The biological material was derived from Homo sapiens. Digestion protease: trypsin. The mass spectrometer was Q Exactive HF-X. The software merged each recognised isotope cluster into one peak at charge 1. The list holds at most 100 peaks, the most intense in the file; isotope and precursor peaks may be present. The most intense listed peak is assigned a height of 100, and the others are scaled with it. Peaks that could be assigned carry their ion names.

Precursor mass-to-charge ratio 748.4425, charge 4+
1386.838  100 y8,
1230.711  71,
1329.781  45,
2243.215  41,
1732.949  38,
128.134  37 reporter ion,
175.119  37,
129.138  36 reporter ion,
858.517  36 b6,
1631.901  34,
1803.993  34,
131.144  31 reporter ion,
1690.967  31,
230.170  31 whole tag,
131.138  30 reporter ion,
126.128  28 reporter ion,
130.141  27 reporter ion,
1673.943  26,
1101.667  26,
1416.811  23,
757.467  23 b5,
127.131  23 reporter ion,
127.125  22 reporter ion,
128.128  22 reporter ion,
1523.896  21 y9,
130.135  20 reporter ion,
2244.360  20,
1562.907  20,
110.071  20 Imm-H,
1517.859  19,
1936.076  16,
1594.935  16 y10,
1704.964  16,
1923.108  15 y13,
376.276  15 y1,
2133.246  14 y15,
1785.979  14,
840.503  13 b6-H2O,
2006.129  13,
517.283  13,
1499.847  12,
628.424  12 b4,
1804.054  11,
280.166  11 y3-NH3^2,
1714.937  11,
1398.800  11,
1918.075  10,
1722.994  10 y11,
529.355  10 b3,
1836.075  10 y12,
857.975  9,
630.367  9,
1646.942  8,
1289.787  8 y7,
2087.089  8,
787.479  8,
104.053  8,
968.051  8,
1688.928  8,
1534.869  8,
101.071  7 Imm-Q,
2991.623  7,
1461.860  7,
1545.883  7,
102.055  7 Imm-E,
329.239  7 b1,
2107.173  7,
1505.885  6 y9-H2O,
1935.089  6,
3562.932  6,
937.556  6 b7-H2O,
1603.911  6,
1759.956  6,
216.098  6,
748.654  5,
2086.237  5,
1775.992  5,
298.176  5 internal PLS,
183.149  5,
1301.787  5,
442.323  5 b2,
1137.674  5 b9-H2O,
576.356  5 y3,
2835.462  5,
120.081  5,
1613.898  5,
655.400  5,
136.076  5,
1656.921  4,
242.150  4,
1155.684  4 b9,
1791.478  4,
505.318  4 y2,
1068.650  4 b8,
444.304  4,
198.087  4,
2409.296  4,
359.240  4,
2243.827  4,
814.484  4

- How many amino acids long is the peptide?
  21 amino acid residues.

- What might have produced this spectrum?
  [+229.1629]-VLSVETPLSIQAHPNK[+229.1629]ELAEK[+229.1629]
Posterior probability: 99%

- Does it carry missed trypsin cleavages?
  1 found, after K16.

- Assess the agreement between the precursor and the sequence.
  The error is -0.4 ppm relative to the theoretical m/z of 748.4428.

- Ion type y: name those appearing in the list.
  y1, y2, y3, y7, y8, y9, y10, y11, y12, y13 and y15.

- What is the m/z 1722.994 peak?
  The peak at m/z 1722.994 belongs to y11, i.e. the last 11 residues (QAHPNKELAEK), charge 1+.